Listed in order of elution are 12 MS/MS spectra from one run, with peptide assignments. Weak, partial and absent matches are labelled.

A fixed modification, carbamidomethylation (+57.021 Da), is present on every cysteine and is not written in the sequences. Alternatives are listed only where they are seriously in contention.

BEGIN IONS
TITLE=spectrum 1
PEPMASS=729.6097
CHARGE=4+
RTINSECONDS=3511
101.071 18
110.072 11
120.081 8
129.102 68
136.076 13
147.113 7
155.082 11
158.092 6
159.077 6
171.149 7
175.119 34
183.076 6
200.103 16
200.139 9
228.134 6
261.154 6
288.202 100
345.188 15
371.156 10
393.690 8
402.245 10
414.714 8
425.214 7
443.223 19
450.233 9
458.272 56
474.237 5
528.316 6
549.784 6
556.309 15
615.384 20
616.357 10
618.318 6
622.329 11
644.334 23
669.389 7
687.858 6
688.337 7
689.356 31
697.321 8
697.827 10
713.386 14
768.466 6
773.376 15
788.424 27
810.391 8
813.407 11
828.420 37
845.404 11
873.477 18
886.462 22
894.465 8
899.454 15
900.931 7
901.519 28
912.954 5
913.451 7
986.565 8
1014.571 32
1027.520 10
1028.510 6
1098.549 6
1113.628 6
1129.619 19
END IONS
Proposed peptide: STRIPGTDAQAQAEDM[+15.9949]NVKLEGEPSVR
Match confidence: secure
Molecular formula: C119H199N37O46S
Matched intensity: 39%
Backbone bonds with an ion: 15 of 26
Residues the ladder does not order: S1-R3, P5-T7, A13-D15, M16-N17, G22-V26
Peak annotations:
175.119 → y1
644.334 → y6
773.376 → y7
886.462 → y8
1014.571 → y9
1113.628 → y10
687.858 → y12^2
845.404 → y15^2
345.188 → b3
458.272 → b4
713.386 → b7
828.420 → b8
414.714 → b8^2
899.454 → b9
450.233 → b9^2
1027.520 → b10
1098.549 → b11
549.784 → b11^2
158.092 → y1-NH3
813.407 → y15-CH4SO^2
900.931 → y16-NH3^2
371.156 → int. PGTD
101.071 → imm(Q)
Probably co-isolated: AGAKDILVATDVAGR, charge 2, m/z 728.91; its peaks: b3 200.103, y4 402.245, b5 443.223, b6 556.309, y6 618.318, b7 669.389, y7 689.356, y8 788.424, y11 1129.619

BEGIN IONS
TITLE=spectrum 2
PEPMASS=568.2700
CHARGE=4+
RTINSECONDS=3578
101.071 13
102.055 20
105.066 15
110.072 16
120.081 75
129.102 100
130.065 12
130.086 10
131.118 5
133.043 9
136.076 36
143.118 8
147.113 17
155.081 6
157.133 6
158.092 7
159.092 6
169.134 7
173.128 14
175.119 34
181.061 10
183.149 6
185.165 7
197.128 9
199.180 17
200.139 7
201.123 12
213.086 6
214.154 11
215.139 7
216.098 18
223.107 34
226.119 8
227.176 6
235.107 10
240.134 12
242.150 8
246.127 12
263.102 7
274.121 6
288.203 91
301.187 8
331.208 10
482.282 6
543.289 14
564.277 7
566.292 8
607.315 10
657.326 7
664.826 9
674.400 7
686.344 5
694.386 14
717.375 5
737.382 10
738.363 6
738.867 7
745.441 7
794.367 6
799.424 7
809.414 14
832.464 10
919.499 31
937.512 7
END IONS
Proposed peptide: SYKNATEFDFEKDKYDIR isolated at M+1
Match confidence: uncertain
Alternatives: SYKN[+0.9840]ATEFDFEKDKYDIR (uncertain)
Deamidation and a 13C precursor both add about 1 Da.
Peak annotations (first sequence):
175.119 → y1
288.203 → y2
566.292 → y4
694.386 → y5
809.414 → y6
937.512 → y7
607.315 → y9^2
664.826 → y10^2
738.363 → y11^2
564.277 → b5
794.367 → b7
158.092 → y1-NH3
919.499 → y7-H2O
223.107 → a2
235.107 → int. FD-CO
263.102 → int. FD
102.055 → imm(E)
120.081 → imm(F)
136.076 → imm(Y)
738.867 → y11^2 M+1

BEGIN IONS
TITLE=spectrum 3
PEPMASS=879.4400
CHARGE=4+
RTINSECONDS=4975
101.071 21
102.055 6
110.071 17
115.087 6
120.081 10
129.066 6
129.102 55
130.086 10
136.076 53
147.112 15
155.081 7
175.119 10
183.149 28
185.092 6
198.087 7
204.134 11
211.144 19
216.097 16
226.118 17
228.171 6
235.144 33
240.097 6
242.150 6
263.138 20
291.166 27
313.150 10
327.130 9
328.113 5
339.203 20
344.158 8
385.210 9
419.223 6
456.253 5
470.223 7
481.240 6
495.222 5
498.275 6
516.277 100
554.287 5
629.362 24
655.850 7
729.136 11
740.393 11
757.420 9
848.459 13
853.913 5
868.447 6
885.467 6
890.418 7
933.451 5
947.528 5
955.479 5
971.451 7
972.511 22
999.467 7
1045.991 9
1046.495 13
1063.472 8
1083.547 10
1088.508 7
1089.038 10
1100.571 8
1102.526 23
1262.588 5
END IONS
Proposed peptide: VYYSYSQISHKHNVPDDGLPLQSQQLPQSGK isolated at M+1
Match confidence: probable
Molecular formula: C156H237N43O50
Matched intensity: 77%
Backbone bonds with an ion: 14 of 30
Residues the ladder does not order: V1-Y2, Y3-V14, P15-G18, P20-L21
Peak annotations:
147.112 → y1
204.134 → y2
291.166 → y3
419.223 → y4
516.277 → y5
629.362 → y6
757.420 → y7
885.467 → y8
972.511 → y9
1100.571 → y10
655.850 → y12^2
263.138 → b2
853.913 → b14^2
1045.991 → b18^2
1102.526 → b19^2
129.102 → y1-H2O
130.086 → y1-NH3
740.393 → y7-NH3
868.447 → y8-NH3
955.479 → y9-NH3
1083.547 → y10-NH3
495.222 → b4-H2O
235.144 → a2
183.149 → int. LP-CO
198.087 → int. SQ-H2O
211.144 → int. LP
216.097 → int. SQ
226.118 → int. PQ
242.150 → int. QI
313.150 → int. PQS
328.113 → int. PDD
339.203 → int. PLQ
344.158 → int. QSQ
101.071 → imm(Q)
110.071 → imm(H)
136.076 → imm(Y)
1046.495 → b18^2 M+1

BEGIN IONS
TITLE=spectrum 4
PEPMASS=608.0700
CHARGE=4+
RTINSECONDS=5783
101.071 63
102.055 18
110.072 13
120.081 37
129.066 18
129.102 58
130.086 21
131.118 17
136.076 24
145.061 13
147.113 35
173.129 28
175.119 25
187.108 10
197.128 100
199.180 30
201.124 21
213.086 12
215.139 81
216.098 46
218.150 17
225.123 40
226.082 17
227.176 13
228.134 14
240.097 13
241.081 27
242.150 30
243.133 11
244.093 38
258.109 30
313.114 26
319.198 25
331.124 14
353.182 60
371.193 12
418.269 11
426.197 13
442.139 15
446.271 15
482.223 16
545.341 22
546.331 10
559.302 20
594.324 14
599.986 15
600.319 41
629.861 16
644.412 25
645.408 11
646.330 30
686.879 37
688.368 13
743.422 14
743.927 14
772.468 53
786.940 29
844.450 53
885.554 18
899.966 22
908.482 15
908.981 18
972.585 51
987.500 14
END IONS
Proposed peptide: ELQELQDSLNAEREKVQVTAK isolated at M+1
Match confidence: uncertain
Alternatives: ELQELQ[+0.9840]DSLNAEREKVQVTAK (uncertain)
Peak annotations (first sequence):
147.113 → y1
218.150 → y2
319.198 → y3
418.269 → y4
629.861 → y11^2
686.879 → y12^2
743.422 → y13^2
786.940 → y14^2
844.450 → y15^2
908.482 → y16^2
243.133 → b2
371.193 → b3
129.102 → y1-H2O
130.086 → y1-NH3
201.124 → y2-NH3
899.966 → y16-NH3^2
225.123 → b2-H2O
353.182 → b3-H2O
482.223 → b4-H2O
102.055 → a1
215.139 → a2
313.114 → int. QDS-H2O
331.124 → int. QDS
101.071 → imm(Q)
743.927 → y13^2 M+1
908.981 → y16^2 M+1

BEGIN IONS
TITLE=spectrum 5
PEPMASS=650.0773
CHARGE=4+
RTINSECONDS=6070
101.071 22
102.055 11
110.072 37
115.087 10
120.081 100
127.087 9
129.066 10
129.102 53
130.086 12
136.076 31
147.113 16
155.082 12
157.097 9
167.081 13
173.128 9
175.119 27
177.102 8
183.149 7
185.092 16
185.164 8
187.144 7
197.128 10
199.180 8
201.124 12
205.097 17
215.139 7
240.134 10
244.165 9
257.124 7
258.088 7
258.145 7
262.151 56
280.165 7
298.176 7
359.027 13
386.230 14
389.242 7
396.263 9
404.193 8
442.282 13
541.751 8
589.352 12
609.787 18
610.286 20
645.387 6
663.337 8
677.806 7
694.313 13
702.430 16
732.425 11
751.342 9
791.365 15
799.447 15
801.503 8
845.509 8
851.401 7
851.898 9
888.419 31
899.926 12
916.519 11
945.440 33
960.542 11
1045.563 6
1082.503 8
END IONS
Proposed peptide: FGAQKGPIPSLFSGQHGPPPYGDSR
Match confidence: secure
Molecular formula: C118H173N33O34
Matched intensity: 61%
Backbone bonds with an ion: 13 of 24
Residues the ladder does not order: F1-G2, A3-Q4, K5-I8, S10-L11, S13-Q15, P20-D23
Peak annotations:
175.119 → y1
262.151 → y2
694.313 → y6
791.365 → y7
888.419 → y8
945.440 → y9
1082.503 → y10
541.751 → y10^2
677.806 → y13^2
751.342 → y14^2
851.401 → y16^2
899.926 → y17^2
205.097 → b2
404.193 → b4
799.447 → b8
177.102 → a2
127.087 → int. GP-CO
129.066 → int. GA
155.082 → int. GP
157.097 → int. PS-CO
167.081 → int. PS-H2O
173.128 → int. SL-CO
185.092 → int. PS
201.124 → int. SL
257.124 → int. GAQ
280.165 → int. IPS-H2O
298.176 → int. IPS
101.071 → imm(Q)
110.072 → imm(H)
120.081 → imm(F)
136.076 → imm(Y)
851.898 → y16^2 M+1

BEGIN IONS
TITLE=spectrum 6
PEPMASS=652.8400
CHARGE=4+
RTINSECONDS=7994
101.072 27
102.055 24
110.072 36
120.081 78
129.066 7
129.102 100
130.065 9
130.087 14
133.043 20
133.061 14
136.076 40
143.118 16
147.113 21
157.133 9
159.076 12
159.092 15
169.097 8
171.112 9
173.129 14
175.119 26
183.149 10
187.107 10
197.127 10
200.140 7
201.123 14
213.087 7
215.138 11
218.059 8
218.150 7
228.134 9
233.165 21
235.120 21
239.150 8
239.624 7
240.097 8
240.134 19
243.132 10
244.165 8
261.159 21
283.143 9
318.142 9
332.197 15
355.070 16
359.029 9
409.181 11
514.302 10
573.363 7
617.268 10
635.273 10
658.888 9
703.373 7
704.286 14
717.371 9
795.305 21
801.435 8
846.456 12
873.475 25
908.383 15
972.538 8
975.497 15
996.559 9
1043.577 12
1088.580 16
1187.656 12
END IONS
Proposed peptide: HPSSPECLVSAQKVLEGSELELAK
Match confidence: secure
Molecular formula: C112H186N30O39S
Matched intensity: 43%
Backbone bonds with an ion: 13 of 23
Residues the ladder does not order: H1-P2, P5-E6, S10-K13, G17-E19, L20-L22
Peak annotations:
147.113 → y1
218.150 → y2
573.363 → y5
846.456 → y8
975.497 → y9
1088.580 → y10
1187.656 → y11
801.435 → y15^2
235.120 → b2
409.181 → b4
635.273 → b6
318.142 → b6^2
795.305 → b7
908.383 → b8
129.102 → y1-H2O
130.087 → y1-NH3
200.140 → y2-H2O
201.123 → y2-NH3
617.268 → b6-H2O
101.072 → imm(Q)
102.055 → imm(E)
110.072 → imm(H)
133.043 → imm(C(cam))

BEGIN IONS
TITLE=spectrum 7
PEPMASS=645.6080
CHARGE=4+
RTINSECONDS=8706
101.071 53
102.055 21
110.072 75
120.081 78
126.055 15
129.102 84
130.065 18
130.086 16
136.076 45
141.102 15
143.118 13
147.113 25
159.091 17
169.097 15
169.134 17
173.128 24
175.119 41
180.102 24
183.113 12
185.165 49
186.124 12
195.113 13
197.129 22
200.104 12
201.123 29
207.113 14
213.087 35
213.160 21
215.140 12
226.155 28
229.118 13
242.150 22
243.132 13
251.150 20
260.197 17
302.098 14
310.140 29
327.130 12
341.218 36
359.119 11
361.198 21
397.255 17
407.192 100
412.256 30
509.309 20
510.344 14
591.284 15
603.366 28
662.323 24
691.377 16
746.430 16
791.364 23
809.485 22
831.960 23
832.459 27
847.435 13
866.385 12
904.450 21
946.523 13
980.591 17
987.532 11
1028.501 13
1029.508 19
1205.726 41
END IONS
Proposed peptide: VLQAPPPDVGN[+0.9840]GEVPKELVELHLK
Match confidence: secure
Molecular formula: C117H191N29O36
Matched intensity: 48%
Backbone bonds with an ion: 11 of 23
Residues the ladder does not order: V1-L2, P7-V9, G10-V14, P15-E20
Peak annotations:
147.113 → y1
260.197 → y2
397.255 → y3
510.344 → y4
1205.726 → y10
603.366 → y10^2
831.960 → y15^2
987.532 → y18^2
213.160 → b2
341.218 → b3
412.256 → b4
509.309 → b5
129.102 → y1-H2O
130.086 → y1-NH3
185.165 → a2
302.098 → int. N[+0.9840]GE
310.140 → int. PPD
359.119 → int. GN[+0.9840]GE
407.192 → int. PPPD
101.071 → imm(Q)
102.055 → imm(E)
110.072 → imm(H)
832.459 → y15^2 M+1

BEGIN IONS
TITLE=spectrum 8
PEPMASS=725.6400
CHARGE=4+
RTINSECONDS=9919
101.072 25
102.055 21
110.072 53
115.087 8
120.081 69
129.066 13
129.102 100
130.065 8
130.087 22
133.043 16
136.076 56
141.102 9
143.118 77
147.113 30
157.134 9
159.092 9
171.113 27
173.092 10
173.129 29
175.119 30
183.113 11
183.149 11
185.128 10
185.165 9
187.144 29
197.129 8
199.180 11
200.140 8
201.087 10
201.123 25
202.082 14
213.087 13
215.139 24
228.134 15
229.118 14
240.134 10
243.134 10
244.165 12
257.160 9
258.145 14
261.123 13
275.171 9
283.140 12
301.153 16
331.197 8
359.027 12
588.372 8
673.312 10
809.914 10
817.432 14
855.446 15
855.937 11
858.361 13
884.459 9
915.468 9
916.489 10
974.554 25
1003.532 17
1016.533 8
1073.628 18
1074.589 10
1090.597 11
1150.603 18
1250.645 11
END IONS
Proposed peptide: GLLNGASQKAEVIMNYHVGETVLSLQK
Match confidence: probable
Molecular formula: C127H211N35O40S
Matched intensity: 42%
Backbone bonds with an ion: 7 of 26
Residues the ladder does not order: G1-L2, L3-I13, M14-H17, G19-V22, L23-L25
Peak annotations:
147.113 → y1
275.171 → y2
588.372 → y5
974.554 → y9
1073.628 → y10
809.914 → y14^2
171.113 → b2
129.102 → y1-H2O
130.087 → y1-NH3
257.160 → y2-H2O
258.145 → y2-NH3
143.118 → a2
101.072 → imm(Q)
102.055 → imm(E)
110.072 → imm(H)
136.076 → imm(Y)

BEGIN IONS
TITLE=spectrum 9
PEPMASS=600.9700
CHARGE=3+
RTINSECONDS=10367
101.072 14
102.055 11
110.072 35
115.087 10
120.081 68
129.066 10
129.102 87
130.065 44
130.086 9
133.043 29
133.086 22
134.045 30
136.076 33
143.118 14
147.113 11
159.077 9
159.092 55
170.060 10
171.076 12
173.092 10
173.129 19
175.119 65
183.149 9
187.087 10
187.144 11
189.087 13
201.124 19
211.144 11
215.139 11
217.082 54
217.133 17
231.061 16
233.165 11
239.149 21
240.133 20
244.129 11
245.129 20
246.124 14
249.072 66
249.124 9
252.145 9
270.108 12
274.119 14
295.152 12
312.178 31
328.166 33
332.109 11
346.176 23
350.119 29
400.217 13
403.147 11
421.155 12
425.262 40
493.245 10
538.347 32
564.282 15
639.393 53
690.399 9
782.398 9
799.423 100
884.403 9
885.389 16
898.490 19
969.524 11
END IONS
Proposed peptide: QKSWWDAVCTLIHR isolated at M+1
Match confidence: probable
Molecular formula: C81H122N24O21S
Matched intensity: 47%
Backbone bonds with an ion: 8 of 13
Residues the ladder does not order: Q1-D6
Peak annotations:
175.119 → y1
312.178 → y2
425.262 → y3
538.347 → y4
639.393 → y5
799.423 → y6
400.217 → y6^2
898.490 → y7
969.524 → y8
295.152 → y2-NH3
782.398 → y6-NH3
239.149 → b2-H2O
240.133 → b2-NH3
120.081 → b2-H2O^2
884.403 → b7-H2O
885.389 → b7-NH3
101.072 → a1
187.144 → int. TL-CO
215.139 → int. TL
246.124 → int. SW-CO
274.119 → int. SW
110.072 → imm(H)
133.043 → imm(C(cam))
159.092 → imm(W)

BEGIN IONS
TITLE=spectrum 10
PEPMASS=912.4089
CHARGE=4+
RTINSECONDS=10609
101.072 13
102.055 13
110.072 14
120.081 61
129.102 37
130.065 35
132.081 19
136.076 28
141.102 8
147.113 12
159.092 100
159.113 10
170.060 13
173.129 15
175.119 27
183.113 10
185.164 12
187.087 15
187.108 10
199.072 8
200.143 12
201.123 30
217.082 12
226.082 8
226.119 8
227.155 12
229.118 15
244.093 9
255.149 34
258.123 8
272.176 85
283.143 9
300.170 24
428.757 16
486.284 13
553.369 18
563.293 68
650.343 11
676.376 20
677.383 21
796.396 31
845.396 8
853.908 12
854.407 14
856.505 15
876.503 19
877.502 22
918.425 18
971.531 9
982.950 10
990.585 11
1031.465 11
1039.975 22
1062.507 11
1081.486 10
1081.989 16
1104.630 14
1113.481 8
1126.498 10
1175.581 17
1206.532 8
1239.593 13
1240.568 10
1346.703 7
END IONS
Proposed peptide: WILDTDTFNEWM[+15.9949]NEEDYEVNDDKNPVSRR
Match confidence: probable
Molecular formula: C157H228N42O57S
Matched intensity: 54%
Backbone bonds with an ion: 13 of 28
Residues the ladder does not order: W1-I2, L3-T7, F8-E10, Y17-E18, V19-D21, K23-R28
Peak annotations:
175.119 → y1
856.505 → y7
428.757 → y7^2
971.531 → y8
650.343 → y11^2
796.396 → y13^2
853.908 → y14^2
918.425 → y15^2
982.950 → y16^2
1039.975 → y17^2
1113.481 → y18^2
1206.532 → y19^2
300.170 → b2
845.396 → b7
1031.465 → y17-NH3^2
1081.486 → y18-CH4SO^2
272.176 → a2
159.113 → int. VS-CO
187.108 → int. VS
199.072 → int. DT-H2O
201.123 → int. LD-CO
217.082 → int. DT
226.082 → int. NE-H2O
229.118 → int. LD
244.093 → int. NE
102.055 → imm(E)
120.081 → imm(F)
136.076 → imm(Y)
159.092 → imm(W)
854.407 → y14^2 M+1
1081.989 → y18-CH4SO^2 M+1

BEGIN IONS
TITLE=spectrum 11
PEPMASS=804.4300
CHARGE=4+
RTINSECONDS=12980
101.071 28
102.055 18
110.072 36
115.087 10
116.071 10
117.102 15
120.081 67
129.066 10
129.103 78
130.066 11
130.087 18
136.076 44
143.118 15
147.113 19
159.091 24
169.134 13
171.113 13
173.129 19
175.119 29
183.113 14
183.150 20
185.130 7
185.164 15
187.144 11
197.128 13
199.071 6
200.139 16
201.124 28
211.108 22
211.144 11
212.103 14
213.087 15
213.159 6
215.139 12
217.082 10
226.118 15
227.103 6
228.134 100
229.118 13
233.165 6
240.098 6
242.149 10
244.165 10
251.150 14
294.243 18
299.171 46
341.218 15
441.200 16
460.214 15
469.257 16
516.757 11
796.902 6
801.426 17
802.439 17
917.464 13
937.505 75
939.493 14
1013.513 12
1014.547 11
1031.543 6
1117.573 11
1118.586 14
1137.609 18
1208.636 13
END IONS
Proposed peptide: VQAVQLCQSALRIPEDVVASLPLCHAALR
Match confidence: uncertain
Peak annotations:
175.119 → y1
937.505 → y8
469.257 → y8^2
1137.609 → y10
228.134 → b2
299.171 → b3
211.108 → b2-NH3
200.139 → a2
341.218 → int. VQL
441.200 → int. PEDV
101.071 → imm(Q)
102.055 → imm(E)
110.072 → imm(H)

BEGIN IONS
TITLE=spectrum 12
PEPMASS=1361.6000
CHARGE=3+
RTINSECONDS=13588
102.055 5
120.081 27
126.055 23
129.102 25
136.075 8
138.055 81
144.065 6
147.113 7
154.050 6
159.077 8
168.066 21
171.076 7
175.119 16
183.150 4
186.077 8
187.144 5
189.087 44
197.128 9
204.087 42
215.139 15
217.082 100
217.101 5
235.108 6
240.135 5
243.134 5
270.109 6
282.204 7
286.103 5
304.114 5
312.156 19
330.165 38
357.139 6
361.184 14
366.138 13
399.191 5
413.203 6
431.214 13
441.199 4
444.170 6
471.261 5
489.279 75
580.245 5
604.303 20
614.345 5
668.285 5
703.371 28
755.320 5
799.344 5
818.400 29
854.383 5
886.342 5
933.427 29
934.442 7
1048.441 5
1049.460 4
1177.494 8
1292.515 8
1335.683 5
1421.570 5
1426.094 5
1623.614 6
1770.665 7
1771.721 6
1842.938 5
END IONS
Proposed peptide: SELTDSASVLDNFKFLESAAADFSDEDEDDDVDGREK isolated at M+1
Match confidence: probable
Molecular formula: C171H257N43O73
Matched intensity: 62%
Backbone bonds with an ion: 15 of 36
Residues the ladder does not order: S1-E2, D5-D22, S24-D25, G34-E36
Peak annotations:
147.113 → y1
489.279 → y4
604.303 → y5
703.371 → y6
818.400 → y7
933.427 → y8
1048.441 → y9
1177.494 → y10
1292.515 → y11
1421.570 → y12
1623.614 → y14
1770.665 → y15
217.082 → b2
330.165 → b3
431.214 → b4
129.102 → y1-H2O
471.261 → y4-H2O
580.245 → y10-H2O^2
312.156 → b3-H2O
413.203 → b4-H2O
189.087 → a2
159.077 → int. SA
187.144 → int. LT-CO
197.128 → int. LT-H2O
215.139 → int. LT
235.108 → int. FS
243.134 → int. EL
286.103 → int. TDS-H2O
304.114 → int. TDS
102.055 → imm(E)
120.081 → imm(F)

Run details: Sample origin: Homo sapiens. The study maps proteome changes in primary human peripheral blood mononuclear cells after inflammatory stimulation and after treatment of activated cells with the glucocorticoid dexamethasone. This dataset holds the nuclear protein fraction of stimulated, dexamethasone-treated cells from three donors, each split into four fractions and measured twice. Experimental condition: material: peripheral blood mononuclear cells; treatment: inflammatory stimulation plus dexamethasone; extract: nuclear proteins; method: Q Exactive LC-MS/MS. The digesting enzyme was trypsin. The peptide ions were fragmented by HCD.